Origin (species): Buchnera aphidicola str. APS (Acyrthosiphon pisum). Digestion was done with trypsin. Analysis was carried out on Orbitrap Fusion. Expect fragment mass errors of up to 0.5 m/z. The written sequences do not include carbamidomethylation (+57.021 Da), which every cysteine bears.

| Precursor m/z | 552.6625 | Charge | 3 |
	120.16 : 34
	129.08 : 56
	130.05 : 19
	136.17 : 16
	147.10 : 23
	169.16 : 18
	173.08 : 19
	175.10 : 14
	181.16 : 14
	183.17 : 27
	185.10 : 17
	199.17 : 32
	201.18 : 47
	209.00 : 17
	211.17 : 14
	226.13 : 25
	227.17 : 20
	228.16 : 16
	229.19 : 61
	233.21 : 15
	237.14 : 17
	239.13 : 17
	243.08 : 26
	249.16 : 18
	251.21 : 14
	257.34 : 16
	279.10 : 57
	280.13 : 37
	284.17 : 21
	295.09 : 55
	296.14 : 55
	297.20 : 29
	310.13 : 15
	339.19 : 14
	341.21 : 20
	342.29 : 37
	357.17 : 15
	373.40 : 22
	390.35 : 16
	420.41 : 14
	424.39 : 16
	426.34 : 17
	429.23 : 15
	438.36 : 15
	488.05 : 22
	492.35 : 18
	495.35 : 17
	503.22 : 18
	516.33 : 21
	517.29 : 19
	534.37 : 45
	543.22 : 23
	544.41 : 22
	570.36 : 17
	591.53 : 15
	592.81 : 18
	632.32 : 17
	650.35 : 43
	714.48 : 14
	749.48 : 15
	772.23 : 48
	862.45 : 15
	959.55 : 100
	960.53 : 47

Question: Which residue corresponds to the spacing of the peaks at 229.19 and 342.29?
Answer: The peaks are 113.10 apart, matching leucine or isoleucine (L/I) with residue mass 113.08.

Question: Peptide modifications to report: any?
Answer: None to report.

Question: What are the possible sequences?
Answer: {"IDIINKPLVFLNEK": "firm"}

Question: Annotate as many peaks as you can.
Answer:
120.16	F immonium
129.08	y1-H2O
147.10	y1
201.18	a2
229.19	b2
342.29	b3
503.22	y4
632.32	y5-H2O
650.35	y5
714.48	y12++
749.48	y6
772.23	y13++
862.45	y7
959.55	y8
960.53	y8 M+1

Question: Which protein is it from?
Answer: Proline--tRNA ligase (proS, P57333), residues 312 to 325.

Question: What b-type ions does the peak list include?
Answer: b2 and b3.

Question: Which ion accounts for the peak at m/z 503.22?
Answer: What appears at m/z 503.22 is y4, namely the last 4 residues (LNEK), charge 1+.

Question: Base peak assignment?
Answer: At m/z 959.55: y8, corresponding to the last 8 residues (PLVFLNEK), charge 1+.